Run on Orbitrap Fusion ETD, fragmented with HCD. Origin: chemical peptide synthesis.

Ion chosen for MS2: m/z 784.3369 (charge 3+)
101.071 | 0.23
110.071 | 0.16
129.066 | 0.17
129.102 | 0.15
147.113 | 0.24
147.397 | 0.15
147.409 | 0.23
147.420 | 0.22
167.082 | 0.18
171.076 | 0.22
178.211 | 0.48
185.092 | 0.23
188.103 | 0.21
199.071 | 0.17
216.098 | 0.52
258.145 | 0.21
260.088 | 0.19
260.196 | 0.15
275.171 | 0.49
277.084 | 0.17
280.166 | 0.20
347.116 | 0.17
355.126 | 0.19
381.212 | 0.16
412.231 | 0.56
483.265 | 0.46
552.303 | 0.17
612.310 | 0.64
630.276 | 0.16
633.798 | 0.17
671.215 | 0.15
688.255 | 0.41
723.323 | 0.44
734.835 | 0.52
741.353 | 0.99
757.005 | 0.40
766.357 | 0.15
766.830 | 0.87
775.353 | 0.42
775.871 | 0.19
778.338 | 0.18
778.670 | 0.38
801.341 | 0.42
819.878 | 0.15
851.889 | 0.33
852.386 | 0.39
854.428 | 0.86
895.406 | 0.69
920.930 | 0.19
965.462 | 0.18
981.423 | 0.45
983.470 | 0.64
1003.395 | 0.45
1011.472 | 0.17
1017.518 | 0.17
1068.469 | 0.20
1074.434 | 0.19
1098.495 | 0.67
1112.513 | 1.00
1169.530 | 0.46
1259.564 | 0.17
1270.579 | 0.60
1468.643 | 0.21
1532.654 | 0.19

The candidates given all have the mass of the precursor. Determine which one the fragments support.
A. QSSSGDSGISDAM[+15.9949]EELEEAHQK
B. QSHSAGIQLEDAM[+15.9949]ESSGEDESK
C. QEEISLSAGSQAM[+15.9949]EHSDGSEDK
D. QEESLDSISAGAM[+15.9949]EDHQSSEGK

Answer: A
The b and y ions that match come to 19 for A, 3 for B, 2 for C and 2 for D.

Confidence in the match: 99%
Identified fragments: 147.11 [y(1)], 275.17 [y(2)], 412.23 [y(3)], 483.27 [y(4)], 612.31 [y(5)], 741.35 [y(6)], 854.43 [y(7)], 983.47 [y(8)], 1112.51 [y(9)], 1259.56 [y(10)], 630.28 [y(10)^2], 723.32 [y(12)^2], 1532.65 [y(13)], 766.83 [y(13)^2], 851.89 [y(15)^2], 895.41 [y(16)^2], 981.42 [y(18)^2], 1068.47 [y(20)^2], 216.10 [b(2)], 129.10 [y(1)-18], 258.15 [y(2)-17], 965.46 [y(8)-18], 1468.64 [y(13)-64], 734.84 [y(13)-64^2], 819.88 [y(15)-64^2], 199.07 [b(2)-17], 688.26 [b(8)-18], 801.34 [b(9)-18], 1003.40 [b(11)-18], 1074.43 [b(12)-18], 101.07 [a(1)], 188.10 [a(2)], 778.34 [prec-18^3], 778.67 [prec-17^3], 260.09 [int(SGD)], 277.08 [int(M[+15.9949]E)], 347.12 [int(SSGD)], 110.07 [imm. H], 852.39 [y(15)^2 M+1]